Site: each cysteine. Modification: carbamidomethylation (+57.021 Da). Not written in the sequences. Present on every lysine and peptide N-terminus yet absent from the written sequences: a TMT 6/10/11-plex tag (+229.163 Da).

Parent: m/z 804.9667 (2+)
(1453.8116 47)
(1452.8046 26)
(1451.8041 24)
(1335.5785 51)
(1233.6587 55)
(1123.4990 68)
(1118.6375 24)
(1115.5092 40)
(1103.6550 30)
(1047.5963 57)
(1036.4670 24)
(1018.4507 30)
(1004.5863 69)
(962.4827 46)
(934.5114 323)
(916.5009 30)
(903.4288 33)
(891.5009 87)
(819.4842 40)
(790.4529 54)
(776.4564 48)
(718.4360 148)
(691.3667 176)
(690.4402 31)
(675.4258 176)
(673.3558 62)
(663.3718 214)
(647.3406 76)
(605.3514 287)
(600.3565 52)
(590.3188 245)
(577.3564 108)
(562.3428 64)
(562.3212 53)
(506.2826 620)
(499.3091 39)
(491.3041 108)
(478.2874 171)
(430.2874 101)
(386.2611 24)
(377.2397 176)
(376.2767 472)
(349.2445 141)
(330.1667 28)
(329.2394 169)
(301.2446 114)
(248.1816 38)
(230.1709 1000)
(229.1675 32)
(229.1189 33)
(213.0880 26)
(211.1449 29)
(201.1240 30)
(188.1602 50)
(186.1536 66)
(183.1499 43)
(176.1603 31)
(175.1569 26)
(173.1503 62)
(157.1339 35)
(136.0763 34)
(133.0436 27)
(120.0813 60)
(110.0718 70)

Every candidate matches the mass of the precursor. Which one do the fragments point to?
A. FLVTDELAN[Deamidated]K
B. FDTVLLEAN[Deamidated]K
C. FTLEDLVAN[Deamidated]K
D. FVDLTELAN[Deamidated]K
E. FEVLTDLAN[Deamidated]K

Select E (FEVLTDLAN[Deamidated]K). Matching the b and y ions to the spectrum gives 10 for A, 8 for B, 8 for C, 9 for D and 17 for E.

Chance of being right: 99%
Marked peaks: 376.28 -> y1; 491.30 -> y2; 562.34 -> y3; 675.43 -> y4; 790.45 -> y5; 891.50 -> y6; 1004.59 -> y7; 1103.66 -> y8; 377.24 -> b1; 506.28 -> b2; 605.35 -> b3; 718.44 -> b4; 819.48 -> b5; 934.51 -> b6; 1047.60 -> b7; 1118.64 -> b8; 1233.66 -> b9; 916.50 -> b6-18; 349.24 -> a1; 478.29 -> a2; 577.36 -> a3; 690.44 -> a4; 201.12 -> internal EV-28; 229.12 -> internal EV; 330.17 -> internal LTD; 120.08 -> Imm-F; 230.17 -> whole tag